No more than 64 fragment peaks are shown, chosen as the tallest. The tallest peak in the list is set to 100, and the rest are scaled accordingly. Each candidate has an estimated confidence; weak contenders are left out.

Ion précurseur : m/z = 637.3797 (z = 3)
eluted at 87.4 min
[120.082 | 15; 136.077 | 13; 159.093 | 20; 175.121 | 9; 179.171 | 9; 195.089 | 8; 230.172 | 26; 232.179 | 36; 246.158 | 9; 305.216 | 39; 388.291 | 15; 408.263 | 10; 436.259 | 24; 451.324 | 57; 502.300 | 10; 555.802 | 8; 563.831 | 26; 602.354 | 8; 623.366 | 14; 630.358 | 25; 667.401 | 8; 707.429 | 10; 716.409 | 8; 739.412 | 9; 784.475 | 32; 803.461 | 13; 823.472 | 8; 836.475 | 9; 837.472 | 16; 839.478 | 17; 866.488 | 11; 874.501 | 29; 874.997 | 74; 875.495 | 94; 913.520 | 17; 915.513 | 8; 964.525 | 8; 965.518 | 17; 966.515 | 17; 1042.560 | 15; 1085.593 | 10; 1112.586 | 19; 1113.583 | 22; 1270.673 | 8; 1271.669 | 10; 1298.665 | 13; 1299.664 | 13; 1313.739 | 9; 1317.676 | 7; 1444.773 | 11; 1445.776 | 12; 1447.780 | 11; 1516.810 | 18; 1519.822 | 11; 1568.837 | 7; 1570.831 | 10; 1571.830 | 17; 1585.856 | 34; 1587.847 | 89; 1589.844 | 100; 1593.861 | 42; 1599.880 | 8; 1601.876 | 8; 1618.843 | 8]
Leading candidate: [TMTpro]-MK[TMTpro]EEFWK[TMTpro] (prob. 99%)
Calculated mass: 1909.0953 Da; Mass error: +11.5 ppm; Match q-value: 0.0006; Protein's organism: Mus musculus; Order not shown by the fragments: F5-W6
Peaks accounted for:
m/z 120.082: immonium F
m/z 159.093: immonium W
m/z 305.216: whole tag
m/z 408.263: a1
m/z 436.259: b1
m/z 451.324: y1
m/z 563.831: b4 2+
m/z 784.475: y3
m/z 913.520: y4
m/z 1042.560: y5

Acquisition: The sample was prepared from Mus musculus. Conditions of this sample: run type: fraction series; material: neocortex; fraction: basic pH fraction 20. Proteolysis: trypsin. Fragmentation by HCD; spectra measured on Orbitrap Exploris 480.